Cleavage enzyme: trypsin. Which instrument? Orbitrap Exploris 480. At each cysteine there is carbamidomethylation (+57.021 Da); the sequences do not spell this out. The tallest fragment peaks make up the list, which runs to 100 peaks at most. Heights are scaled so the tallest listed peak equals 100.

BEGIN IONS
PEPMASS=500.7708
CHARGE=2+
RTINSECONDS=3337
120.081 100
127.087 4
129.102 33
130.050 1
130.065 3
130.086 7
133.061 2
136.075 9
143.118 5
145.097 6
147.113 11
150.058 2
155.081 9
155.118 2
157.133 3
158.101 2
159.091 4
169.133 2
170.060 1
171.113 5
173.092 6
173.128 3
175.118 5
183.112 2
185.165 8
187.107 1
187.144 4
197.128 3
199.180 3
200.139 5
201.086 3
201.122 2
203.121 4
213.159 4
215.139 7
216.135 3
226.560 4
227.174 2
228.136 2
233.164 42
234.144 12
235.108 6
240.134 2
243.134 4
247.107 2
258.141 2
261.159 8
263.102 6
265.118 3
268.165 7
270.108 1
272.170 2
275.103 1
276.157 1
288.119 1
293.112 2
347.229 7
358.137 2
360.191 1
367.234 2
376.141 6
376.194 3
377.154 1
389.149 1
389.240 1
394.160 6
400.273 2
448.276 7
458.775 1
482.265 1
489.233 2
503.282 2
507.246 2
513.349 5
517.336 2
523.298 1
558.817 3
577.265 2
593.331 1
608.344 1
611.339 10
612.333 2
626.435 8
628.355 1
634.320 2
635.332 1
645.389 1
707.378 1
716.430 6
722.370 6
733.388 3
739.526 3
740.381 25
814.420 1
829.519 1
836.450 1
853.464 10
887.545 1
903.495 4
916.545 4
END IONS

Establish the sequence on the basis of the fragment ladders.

With a charge of 2+, the precursor at m/z 500.7708 amounts to 999.527 Da as a neutral molecule.

y series, reading in from the C-terminus, initial value water plus a proton (19.018):
y1 147.113: +128.095 = K
y2 234.144: +87.031 = S
y3 347.229: +113.085 = L/I
y4 448.276: +101.047 = T
y5 611.339: +163.063 = Y
y6 740.381: +129.042 = E
y7 853.464: +113.083 = L/I
From the end of the y ladder to the whole peptide (MH+): 147.07 = F

The peptide that matches is FLEYTLSK, with a calculated mass of 999.528 Da. These steps cannot tell L from I.

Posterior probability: 0.99
Assigned peaks:
F immonium 120.081
y1-H2O 129.102
y1-NH3 130.086
Y immonium 136.075
y1 147.113
internal LS-CO 173.128
internal LS-H2O 183.112
internal TL-CO 187.144
internal TL-H2O 197.128
internal LS 201.122
internal TL 215.139
y2-H2O 216.135
a2 233.164
y2 234.144
internal LE 243.134
internal YT-H2O 247.107
b2 261.159
internal YT 265.118
internal EY-H2O 275.103
internal EY 293.112
y3 347.229
internal EYT 394.160
y4 448.276
internal LEYT 507.246
y5-H2O 593.331
y5 611.339
y6-H2O 722.370
y6 740.381
y7 853.464